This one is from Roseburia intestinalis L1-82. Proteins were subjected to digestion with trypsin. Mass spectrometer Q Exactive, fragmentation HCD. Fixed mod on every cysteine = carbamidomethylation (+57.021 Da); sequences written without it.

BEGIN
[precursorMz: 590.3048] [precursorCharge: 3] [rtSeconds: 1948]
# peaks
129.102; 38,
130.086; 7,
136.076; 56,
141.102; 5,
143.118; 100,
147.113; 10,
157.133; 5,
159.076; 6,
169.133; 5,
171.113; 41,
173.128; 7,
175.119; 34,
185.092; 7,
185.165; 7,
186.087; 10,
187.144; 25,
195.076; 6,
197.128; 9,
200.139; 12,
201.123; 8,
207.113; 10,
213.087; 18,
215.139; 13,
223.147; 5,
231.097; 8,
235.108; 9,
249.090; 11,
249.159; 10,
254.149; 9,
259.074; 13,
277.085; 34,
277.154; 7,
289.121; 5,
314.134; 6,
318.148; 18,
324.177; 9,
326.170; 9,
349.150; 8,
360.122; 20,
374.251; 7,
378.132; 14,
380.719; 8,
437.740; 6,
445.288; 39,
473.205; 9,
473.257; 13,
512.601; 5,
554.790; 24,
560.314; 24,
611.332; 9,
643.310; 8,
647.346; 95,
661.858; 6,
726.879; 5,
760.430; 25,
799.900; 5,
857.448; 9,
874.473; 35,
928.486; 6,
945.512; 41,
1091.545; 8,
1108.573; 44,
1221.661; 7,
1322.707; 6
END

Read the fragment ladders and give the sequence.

The precursor ion at m/z 590.3048 carries charge 3+, so its neutral mass is 1767.893 Da.

We read the y series from the C-terminus, starting from water plus a proton (19.018):
y1 175.119: +156.101 = R
y3 374.251: +199.132 = a gap (could be A + K, in either order)
y4 445.288: +71.037 = A
y5 560.314: +115.026 = D
y6 647.346: +87.032 = S
y7 760.430: +113.084 = L/I
y8 874.473: +114.043 = N
y9 945.512: +71.039 = A
y10 1108.573: +163.061 = Y
y11 1221.661: +113.088 = L/I
y12 1322.707: +101.046 = T
Going from the last y ion to the whole peptide (MH+): 446.19 = a stretch that the mass alone does not identify

b ions, from the N-terminus, starting at a proton (1.007):
b2 171.113: +170.106 = a gap (could be A + V, or G + L/I, in either order)
b3 318.148: +147.035 = M(+15.99)

The complement of y 1322.707 lies 129.05 from b 318.148: E

Sequence with mass gaps: [170.106 Da]M[Oxidation]ETLYANLSDA[199.132 Da]R. L = Leu or Ile.

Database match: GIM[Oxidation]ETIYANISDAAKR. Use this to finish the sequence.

- GI: calculated 170.106, observed 170.106
- AK: calculated 199.132, observed 199.132
Total: 1767.883 Da calculated, 1767.893 Da from the precursor.

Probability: 99%
Interpreted peaks:
143.118,a2+
647.346,y6+
136.076,imm Y
1108.573,y10+
171.113,b2+
945.512,y9+
445.288,y4+
874.473,y8+
175.119,y1+
277.085,internal M[Oxidation]E
760.430,y7+
187.144,internal TI-CO
560.314,y5+
554.790,y10++
360.122,internal M[Oxidation]ET-H2O
213.087,internal ET-H2O
318.148,b3+
378.132,internal M[Oxidation]ET
259.074,internal M[Oxidation]E-H2O
473.257,y9++
215.139,internal TI
200.139,internal AK
249.090,internal M[Oxidation]E-CO
207.113,internal YA-CO
249.159,internal IY-CO
186.087,internal AN
235.108,internal YA
324.177,y6++
254.149,b3-CH4SO+
611.332,y11++
197.128,internal TI-H2O
857.448,y8-NH3+
349.150,internal YAN
231.097,internal ET
201.123,internal IS
380.719,y7++
1091.545,y10-NH3+
643.310,b6-H2O+
374.251,y3+
173.128,internal IS-CO
1221.661,y11+
277.154,internal IY
437.740,y8++
1322.707,y12+
661.858,y12++
928.486,y9-NH3+
799.900,y14++
223.147,y4++